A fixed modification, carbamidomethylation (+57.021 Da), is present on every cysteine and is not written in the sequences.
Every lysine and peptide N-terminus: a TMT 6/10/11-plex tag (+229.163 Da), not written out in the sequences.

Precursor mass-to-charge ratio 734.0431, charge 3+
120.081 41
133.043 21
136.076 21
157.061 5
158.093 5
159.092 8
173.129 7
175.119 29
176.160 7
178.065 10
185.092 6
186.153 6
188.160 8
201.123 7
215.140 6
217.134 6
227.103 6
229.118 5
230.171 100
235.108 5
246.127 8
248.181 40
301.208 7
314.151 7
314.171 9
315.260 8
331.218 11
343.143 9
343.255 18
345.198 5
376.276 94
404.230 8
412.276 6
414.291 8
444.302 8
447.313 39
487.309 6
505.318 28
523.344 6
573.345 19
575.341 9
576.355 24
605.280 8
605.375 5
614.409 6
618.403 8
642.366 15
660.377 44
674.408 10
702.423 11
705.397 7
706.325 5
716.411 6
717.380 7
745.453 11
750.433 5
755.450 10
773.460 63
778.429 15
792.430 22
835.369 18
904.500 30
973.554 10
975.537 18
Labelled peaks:
  376.276 y1
  447.313 y2
  576.355 y3
  705.397 y4
  792.430 y5
  331.218 b1
  444.302 b2
  573.345 b3
  660.377 b4
  773.460 b5
  904.500 b6
  975.537 b7
  642.366 b4-H2O
  755.450 b5-H2O
  133.043 imm. C(cam)
  230.171 whole tag
Sequence: TLESIMACCLSEEAK
Conf.: almost certain, 99%
Intensity explained: 51%
Cleavages seen: 12 of 14
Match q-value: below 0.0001
Protein: Guanine nucleotide-binding protein G(q) subunit alpha (Gnaq, P21279)
Taxon: Mus musculus
Residues the ladder does not order: C8-L10

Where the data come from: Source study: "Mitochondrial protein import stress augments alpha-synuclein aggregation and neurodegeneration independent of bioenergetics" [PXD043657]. Sample species: Mus musculus. Conditions of this sample: material: spinal cord, Triton X-100 insoluble fraction; extract: 0.5% Triton X-100 insoluble fraction. Proteins were subjected to digestion with trypsin. Spectra from Orbitrap Fusion Lumos.